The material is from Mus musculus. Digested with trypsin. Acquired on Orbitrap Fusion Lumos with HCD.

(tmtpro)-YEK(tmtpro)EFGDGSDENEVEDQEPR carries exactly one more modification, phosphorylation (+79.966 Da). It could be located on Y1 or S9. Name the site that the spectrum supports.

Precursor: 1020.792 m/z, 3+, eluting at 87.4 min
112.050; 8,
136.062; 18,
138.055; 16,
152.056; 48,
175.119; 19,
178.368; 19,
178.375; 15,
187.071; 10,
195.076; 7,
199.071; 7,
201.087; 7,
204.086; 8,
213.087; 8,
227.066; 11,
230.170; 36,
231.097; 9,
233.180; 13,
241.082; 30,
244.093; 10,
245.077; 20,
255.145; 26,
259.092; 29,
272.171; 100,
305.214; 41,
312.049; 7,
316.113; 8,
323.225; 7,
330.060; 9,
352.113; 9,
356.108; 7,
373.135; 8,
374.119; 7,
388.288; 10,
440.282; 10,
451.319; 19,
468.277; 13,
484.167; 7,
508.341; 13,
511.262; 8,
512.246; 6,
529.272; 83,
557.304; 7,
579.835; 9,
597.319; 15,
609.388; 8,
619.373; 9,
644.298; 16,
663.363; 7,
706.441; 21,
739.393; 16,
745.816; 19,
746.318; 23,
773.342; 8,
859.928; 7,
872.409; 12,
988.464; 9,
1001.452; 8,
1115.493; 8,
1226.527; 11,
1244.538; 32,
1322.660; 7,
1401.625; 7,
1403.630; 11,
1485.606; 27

Modification site S9, peptide (tmtpro)-YEK(tmtpro)EFGDGS(ph)DENEVEDQEPR. The ion evidence from b1 at 468.277, b2 at 597.319 and b7++ at 739.393 matches a modified S9 and not a modification on Y1.

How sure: confident, 99%
Explained peaks: 175.119 is y1 | 227.066 is internal DE-H2O | 244.093 is internal EN | 245.077 is internal DE | 255.145 is y2-NH3 | 272.171 is y2 | 305.214 is cleaved tag | 373.135 is internal ENE | 440.282 is a1 | 468.277 is b1 | 511.262 is y4-H2O | 512.246 is y4-NH3 | 529.272 is y4 | 579.835 is b4++ | 597.319 is b2 | 644.298 is y5 | 739.393 is b7++ | 773.342 is y6 | 859.928 is b10-H3PO4++ | 872.409 is y7 | 1001.452 is y8 | 1115.493 is y9 | 1226.527 is y10-H2O | 1244.538 is y10 | 1485.606 is y13-H3PO4